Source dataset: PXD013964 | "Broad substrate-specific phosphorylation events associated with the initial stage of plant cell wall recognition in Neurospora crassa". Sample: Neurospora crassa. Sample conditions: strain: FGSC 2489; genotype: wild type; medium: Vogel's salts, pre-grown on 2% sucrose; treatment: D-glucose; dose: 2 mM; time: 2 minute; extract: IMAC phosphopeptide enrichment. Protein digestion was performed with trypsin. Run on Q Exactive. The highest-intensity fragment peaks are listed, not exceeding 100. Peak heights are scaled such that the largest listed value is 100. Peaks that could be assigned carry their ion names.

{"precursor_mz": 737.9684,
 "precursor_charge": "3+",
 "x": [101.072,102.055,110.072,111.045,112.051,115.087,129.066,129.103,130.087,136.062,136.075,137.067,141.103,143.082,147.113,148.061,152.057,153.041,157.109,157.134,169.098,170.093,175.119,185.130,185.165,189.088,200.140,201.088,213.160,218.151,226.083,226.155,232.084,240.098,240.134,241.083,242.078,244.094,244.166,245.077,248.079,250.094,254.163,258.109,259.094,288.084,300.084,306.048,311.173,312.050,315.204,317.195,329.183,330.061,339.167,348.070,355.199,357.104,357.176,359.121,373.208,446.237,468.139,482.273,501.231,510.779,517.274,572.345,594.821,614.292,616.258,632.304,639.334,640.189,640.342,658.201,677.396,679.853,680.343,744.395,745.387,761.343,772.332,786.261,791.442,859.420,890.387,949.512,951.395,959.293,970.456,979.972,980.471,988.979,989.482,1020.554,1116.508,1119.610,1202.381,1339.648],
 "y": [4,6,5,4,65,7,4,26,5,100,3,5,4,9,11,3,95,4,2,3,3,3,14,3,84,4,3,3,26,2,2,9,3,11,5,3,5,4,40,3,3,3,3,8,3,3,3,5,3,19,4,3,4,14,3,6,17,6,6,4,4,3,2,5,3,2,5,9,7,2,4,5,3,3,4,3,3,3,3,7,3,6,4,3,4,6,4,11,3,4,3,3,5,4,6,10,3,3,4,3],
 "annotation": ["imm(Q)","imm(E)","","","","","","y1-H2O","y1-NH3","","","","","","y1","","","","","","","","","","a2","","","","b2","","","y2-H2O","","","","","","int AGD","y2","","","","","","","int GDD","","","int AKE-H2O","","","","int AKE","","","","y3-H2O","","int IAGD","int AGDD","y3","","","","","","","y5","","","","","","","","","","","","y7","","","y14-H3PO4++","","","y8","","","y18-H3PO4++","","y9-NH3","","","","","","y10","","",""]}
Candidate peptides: {"VIAGDDDS[+79.9663]DQEQDGDAKEPK": "good"}
Chemical formula: C85H135N24O43P
Calculated monoisotopic mass: 2210.8852 Da
Matched intensity: 33%
Cleavages seen: 8 of 19
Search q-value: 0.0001
Protein match: DUF4604 domain-containing protein (NCU05688, Q7SBQ0)
Position in protein: 189-208
Protein's organism: Neurospora crassa
Measured neutral mass: 2210.883 Da